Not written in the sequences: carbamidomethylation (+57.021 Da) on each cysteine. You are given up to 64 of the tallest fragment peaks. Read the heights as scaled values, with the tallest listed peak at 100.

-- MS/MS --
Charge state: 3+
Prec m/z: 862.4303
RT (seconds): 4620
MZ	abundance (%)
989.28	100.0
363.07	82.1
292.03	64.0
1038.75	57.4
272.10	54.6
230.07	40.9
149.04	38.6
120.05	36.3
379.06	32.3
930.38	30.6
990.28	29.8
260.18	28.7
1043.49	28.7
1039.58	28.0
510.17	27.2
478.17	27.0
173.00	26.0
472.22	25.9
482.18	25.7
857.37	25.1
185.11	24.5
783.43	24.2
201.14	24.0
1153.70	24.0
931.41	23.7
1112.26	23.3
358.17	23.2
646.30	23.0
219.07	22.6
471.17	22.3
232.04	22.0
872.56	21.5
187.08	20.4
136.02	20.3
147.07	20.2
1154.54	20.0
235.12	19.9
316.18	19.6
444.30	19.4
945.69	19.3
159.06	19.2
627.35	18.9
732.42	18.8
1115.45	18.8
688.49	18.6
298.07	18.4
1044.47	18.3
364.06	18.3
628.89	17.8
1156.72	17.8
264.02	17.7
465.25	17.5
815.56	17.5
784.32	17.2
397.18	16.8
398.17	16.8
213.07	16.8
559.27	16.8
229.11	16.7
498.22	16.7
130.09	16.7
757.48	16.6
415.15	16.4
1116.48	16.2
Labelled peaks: 147.07: y_1 +K, 260.18: y_2 +L, 187.08: y_3(2+) +I, 444.30: y_4 +A, 559.27: y_5 +D, 646.30: y_6 +S, 783.43: y_7 +H, 930.38: y_8 +F, 1043.49: y_9 +L, 1156.72: y_10 +L, 815.56: y_15(2+), 945.69: y_17(2+) +FI, 989.28: y_18(2+) +S, 1038.75: y_19(2+) +V, 1112.26: y_20(2+) +F, 292.03: b_2 +MC, 363.07: b_3 +A, 510.17: b_4 +F, 130.09: y_1-NH3, 264.02: a_2, 482.18: a_4, 120.05: imm F, 364.06: b_3+i, 1044.47: y_9+i
Sequence: MCAFVSFIDESAALLFHSDAILK (99%)
PTMs: only the fixed ones; Elemental formula: C118H181N27O34S2; Mass error: -0.6 ppm; Share of listed intensity explained: 45%; Protein: RNA-binding protein MRN1 (MRN1, Q08925); Species: Saccharomyces cerevisiae

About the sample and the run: The specimen is from Saccharomyces cerevisiae. Recorded for this sample: material: chromatin fraction. Proteins were subjected to digestion with trypsin. Recorded with HCD fragmentation (instrument: Orbitrap Fusion). Fragments were measured at unit resolution, so match them within 0.5 m/z.